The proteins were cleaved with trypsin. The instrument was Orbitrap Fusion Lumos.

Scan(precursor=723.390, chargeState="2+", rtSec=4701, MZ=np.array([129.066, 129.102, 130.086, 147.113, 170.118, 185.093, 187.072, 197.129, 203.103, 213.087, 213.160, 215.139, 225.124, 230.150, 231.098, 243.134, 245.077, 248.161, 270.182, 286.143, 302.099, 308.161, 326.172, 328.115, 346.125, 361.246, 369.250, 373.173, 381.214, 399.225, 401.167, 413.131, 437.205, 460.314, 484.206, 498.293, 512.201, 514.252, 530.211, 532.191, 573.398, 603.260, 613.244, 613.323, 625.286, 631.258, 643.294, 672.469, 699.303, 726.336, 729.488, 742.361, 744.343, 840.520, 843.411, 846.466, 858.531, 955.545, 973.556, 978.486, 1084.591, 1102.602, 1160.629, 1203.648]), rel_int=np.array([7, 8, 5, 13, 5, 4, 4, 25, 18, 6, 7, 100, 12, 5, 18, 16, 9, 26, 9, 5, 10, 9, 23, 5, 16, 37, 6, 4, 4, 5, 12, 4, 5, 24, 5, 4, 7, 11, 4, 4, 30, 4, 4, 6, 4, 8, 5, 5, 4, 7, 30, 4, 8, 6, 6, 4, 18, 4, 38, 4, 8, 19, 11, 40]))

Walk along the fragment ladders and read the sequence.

Precursor neutral mass is 1444.765 Da (m/z 723.390, charge state 2+).

We read the y series from the C-terminus, starting from water plus a proton (19.018):
y1 147.113: +128.095 = K
y2 248.161: +101.048 = T
y3 361.246: +113.085 = L/I
y4 460.314: +99.068 = V
y5 573.398: +113.084 = L/I
y6 672.469: +99.071 = V
y7 729.488: +57.019 = G
y8 858.531: +129.043 = E
y9 973.556: +115.025 = D
y10 1102.602: +129.046 = E
y11 1203.648: +101.046 = T
What is left from the last y ion to MH+: 242.12 = a gap, perhaps E + L/I, or K + N

So far the sequence reads [242.12 Da]TEDEGVLVLTK, with masses in place of the unread parts. Read L as L or I.

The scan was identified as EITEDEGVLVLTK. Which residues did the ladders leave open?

Gap 242.12 -> EI (242.127)
Calculated mass 1444.766 Da; observed 1444.765 Da.

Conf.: firm
Peak labels: y1-H2O = 129.102, y1-NH3 = 130.086, y1 = 147.113, int EG = 187.072, int TE-CO = 203.103, int TE-H2O = 213.087, int VL = 213.160, a2 = 215.139, b2-H2O = 225.124, y2-H2O = 230.150, int TE = 231.098, b2 = 243.134, int ED = 245.077, y2 = 248.161, int GVL = 270.182, int DEG = 302.099, b3-H2O = 326.172, int TED-H2O = 328.115, int TED = 346.125, y3 = 361.246, int GVLV = 369.250, int EGVL = 399.225, int DEGV = 401.167, y4 = 460.314, y5 = 573.398, y6 = 672.469, y7 = 729.488, y8-H2O = 840.520, y8 = 858.531, y9-H2O = 955.545, y9 = 973.556, y10-H2O = 1084.591, y10 = 1102.602, y11 = 1203.648